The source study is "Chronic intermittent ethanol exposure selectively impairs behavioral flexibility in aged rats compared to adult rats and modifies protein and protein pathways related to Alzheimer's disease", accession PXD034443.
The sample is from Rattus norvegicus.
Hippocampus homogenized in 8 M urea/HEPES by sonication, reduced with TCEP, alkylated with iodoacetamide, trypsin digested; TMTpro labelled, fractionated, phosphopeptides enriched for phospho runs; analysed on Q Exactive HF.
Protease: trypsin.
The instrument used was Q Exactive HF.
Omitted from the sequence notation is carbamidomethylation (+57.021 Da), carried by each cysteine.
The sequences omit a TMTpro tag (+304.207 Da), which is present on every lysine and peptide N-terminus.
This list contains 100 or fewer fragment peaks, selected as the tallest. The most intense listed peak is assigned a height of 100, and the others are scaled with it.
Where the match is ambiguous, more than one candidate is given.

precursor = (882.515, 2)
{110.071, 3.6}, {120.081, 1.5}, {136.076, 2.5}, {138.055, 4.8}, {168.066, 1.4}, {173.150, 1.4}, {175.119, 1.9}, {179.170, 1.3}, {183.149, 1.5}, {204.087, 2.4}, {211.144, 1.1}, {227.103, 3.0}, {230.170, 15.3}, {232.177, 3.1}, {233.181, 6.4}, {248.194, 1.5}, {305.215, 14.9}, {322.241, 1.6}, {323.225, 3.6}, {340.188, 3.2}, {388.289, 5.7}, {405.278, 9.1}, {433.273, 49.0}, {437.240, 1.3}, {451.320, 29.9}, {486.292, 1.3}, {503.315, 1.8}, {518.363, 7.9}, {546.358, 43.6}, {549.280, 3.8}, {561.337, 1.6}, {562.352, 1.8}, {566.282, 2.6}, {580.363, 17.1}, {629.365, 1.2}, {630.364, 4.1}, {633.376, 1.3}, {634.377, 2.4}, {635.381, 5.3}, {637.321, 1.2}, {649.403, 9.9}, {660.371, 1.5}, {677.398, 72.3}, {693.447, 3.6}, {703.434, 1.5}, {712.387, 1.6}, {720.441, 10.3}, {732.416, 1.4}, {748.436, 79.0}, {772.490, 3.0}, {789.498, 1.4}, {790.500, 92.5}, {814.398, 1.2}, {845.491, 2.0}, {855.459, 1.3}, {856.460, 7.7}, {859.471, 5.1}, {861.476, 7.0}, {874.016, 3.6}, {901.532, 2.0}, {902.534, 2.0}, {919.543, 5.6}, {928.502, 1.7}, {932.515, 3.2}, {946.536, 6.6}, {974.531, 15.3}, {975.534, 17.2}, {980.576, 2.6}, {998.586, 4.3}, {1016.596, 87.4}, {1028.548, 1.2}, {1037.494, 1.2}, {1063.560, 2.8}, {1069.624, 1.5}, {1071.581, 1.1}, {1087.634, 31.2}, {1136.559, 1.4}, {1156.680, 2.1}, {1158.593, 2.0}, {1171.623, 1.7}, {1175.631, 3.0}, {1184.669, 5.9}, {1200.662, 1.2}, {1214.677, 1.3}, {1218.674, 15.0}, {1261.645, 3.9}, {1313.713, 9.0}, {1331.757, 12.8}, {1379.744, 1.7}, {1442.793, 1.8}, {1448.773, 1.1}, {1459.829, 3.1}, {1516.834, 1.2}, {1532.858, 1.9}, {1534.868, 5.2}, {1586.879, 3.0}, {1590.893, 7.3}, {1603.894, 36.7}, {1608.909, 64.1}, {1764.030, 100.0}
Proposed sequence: QLMAPEPLEK
Conf.: almost certain, 99%
Modifications: only the fixed ones | Formula: C67[13C]14H136N14[15N]4O22S | Calculated monoisotopic mass: 1763.0148 Da | Matched intensity: 75% | Cleavages seen: 9 of 9 | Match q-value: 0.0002 | Organism: Rattus norvegicus | Measured neutral mass: 1763.015 Da
What each peak is:
int. PL-CO	183.149
int. PL	211.144
int. PE	227.103
whole tag	305.215
int. EPL	340.188
a1	405.278
b1	433.273
int. PEPL	437.240
y1	451.320
a2	518.363
b2	546.358
y2-H2O	562.352
int. PEPLE	566.282
y2	580.363
a3	649.403
b3-NH3	660.371
b3	677.398
y3	693.447
a4	720.441
b4	748.436
y4-H2O	772.490
y4	790.500
b5	845.491
y5-H2O	901.532
y5-H2O isotope	902.534
y5	919.543
a6	946.536
b6	974.531
b6 isotope	975.534
y6-H2O	998.586
y6	1016.596
y7-H2O	1069.624
b7	1071.581
y7	1087.634
a8	1156.680
b8	1184.669
y8-H2O	1200.662
y8	1218.674
b9	1313.713
y9	1331.757
parent	1764.030